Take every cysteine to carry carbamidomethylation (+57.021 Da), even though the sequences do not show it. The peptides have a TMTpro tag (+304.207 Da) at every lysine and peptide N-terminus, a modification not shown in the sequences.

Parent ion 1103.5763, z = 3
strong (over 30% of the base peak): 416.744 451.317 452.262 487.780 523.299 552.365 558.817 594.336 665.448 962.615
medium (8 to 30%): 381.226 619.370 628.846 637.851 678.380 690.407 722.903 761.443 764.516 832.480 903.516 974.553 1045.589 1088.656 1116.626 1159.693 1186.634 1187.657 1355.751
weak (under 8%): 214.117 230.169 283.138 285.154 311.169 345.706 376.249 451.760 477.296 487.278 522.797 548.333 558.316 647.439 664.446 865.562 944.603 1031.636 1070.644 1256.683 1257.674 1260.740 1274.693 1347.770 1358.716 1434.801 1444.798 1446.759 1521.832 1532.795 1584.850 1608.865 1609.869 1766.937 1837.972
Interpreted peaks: y1 +K at 451.32 | y2 +T at 552.37 | y3 +L at 665.45 | y4 +V at 764.52 | y5 +T at 865.56 | y6 +P at 962.62 | y8 +GS(ph) at 1186.63 | y9 +A at 1257.67 | y10 +T at 1358.72 | b1 +A at 376.25 | b2 +T at 477.30 | b3 +A at 548.33 | b4 +A at 619.37 | b5 +A at 690.41 | b6 +A at 761.44 | b7 +A at 832.48 | b8 +A at 903.52 | b9 +A at 974.55 | b10 +A at 1045.59 | b11 +A at 1116.63 | b12 +A at 1187.66 | b13 +S at 1274.69 | b15 +VA at 1444.80 | y3-H2O at 647.44 | y6-H2O at 944.60 | y7-H3PO4 at 1031.64 | y8-H3PO4 at 1088.66 | y9-H3PO4 at 1159.69 | y10-H3PO4 at 1260.74 | y11-H3PO4 at 1347.77 | y12-H3PO4 at 1434.80 | y13-H3PO4 at 1521.83 | y14-H3PO4 at 1608.87 | y16-H3PO4 at 1766.94 | y17-H3PO4 at 1837.97 | b13-H2O at 1256.68 | b14-H2O at 1355.75 | b17-H2O at 1584.85 | internal AAA at 214.12 | internal AAAA at 285.15 | y14-H3PO4 13C at 1609.87
ID: ATAAAAAAAAAASVASASSSSTAGS(ph)PTVLTK
Confidence in the match: firm, 99%
Also possible: none found
Modified residues: phosphorylation on S25
Chemical formula: C124[13C]14H237N34[15N]4O52P
Error: -2.6 ppm
Intensity explained: 50%
Bonds covered: 23 of 30
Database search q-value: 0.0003
Observed mass: 3307.707 Da

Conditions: Peptides were produced with trypsin as the protease. Fragmentation technique: HCD.